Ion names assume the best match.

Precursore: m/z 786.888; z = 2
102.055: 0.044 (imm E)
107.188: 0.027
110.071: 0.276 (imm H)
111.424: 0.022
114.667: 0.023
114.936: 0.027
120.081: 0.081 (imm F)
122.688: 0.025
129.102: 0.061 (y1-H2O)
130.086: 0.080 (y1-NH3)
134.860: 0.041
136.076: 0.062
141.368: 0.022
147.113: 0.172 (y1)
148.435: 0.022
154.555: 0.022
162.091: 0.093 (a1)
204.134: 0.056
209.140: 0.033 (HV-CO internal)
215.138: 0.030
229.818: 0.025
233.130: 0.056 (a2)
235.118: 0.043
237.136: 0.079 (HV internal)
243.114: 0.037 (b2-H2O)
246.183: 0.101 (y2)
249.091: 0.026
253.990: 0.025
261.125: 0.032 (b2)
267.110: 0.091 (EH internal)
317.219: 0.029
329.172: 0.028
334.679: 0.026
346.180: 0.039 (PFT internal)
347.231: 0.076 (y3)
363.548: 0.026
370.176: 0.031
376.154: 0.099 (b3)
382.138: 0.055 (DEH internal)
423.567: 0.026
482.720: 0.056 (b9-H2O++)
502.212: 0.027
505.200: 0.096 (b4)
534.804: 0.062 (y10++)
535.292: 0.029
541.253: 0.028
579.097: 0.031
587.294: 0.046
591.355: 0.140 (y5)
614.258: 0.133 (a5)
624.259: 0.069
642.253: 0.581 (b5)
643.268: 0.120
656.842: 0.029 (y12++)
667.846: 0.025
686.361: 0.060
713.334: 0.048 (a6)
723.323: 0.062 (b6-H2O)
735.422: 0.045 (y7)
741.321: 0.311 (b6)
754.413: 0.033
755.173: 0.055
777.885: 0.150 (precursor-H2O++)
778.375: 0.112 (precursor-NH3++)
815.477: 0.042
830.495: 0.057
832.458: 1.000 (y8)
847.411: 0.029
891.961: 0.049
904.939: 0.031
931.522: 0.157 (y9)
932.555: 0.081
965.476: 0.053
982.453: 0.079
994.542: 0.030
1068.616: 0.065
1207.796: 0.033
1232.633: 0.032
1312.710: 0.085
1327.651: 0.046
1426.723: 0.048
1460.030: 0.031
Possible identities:
* [Acetyl]-FADEHVPGSPFTVK (99%)
Formula: C73H105N17O22 | Calculated mass: 1571.7620 Da | Explained intensity: 69% | Species: Homo sapiens

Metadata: Organism of origin: Homo sapiens. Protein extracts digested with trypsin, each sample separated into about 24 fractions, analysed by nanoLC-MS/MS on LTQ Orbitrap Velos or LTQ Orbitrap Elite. Proteins were proteolysed with trypsin. The experiment used HCD for fragmentation.